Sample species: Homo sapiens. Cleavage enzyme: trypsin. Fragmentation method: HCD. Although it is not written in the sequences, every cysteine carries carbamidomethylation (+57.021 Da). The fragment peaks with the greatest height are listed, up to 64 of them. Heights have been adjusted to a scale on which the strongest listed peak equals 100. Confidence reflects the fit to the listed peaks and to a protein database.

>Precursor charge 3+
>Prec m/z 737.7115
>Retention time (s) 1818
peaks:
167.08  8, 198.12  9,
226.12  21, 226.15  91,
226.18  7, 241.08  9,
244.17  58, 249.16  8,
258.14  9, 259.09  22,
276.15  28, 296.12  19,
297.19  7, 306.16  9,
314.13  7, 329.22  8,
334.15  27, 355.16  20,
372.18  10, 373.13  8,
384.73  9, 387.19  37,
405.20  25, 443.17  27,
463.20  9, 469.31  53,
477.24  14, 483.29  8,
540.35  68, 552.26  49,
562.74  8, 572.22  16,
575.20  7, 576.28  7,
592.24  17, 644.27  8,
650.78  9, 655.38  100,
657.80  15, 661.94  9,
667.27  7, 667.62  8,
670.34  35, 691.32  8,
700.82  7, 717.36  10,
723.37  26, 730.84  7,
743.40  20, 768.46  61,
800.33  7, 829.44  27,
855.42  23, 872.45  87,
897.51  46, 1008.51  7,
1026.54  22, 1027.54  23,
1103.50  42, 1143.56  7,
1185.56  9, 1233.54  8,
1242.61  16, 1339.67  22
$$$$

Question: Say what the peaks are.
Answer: y2-H2O+ 226.15 | int. EE-H2O 241.08 | y2+ 244.17 | int. EE 259.09 | int. EPS-H2O 296.12 | int. APK 297.19 | int. EPS 314.13 | int. VTK 329.22 | int. NEE 373.13 | y7++ 384.73 | int. EEPS 443.17 | y4+ 469.31 | b4-NH3+ 483.29 | y5+ 540.35 | int. PSEEE 572.22 | y6+ 655.38 | b11++ 657.80 | y12++ 670.34 | b6+ 743.40 | y7+ 768.46 | b7-NH3+ 855.42 | b7+ 872.45 | y8+ 897.51 | y9+ 1026.54 | y9+ iso1 1027.54 | b10+ 1185.56 | y11+ 1242.61 | y12+ 1339.67

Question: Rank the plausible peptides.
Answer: (+43.01)-KVTKNEEPSEEEIDAPKPK
Match probability: 0.99

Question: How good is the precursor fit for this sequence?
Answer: Computed m/z 737.7095, giving +2.7 ppm error.

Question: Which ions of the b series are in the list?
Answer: b6, b7, b10 and b11.

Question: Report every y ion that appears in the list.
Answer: y2, y4, y5, y6, y7, y8, y9, y11 and y12.

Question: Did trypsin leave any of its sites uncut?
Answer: 2 left uncut: after K1 and K4.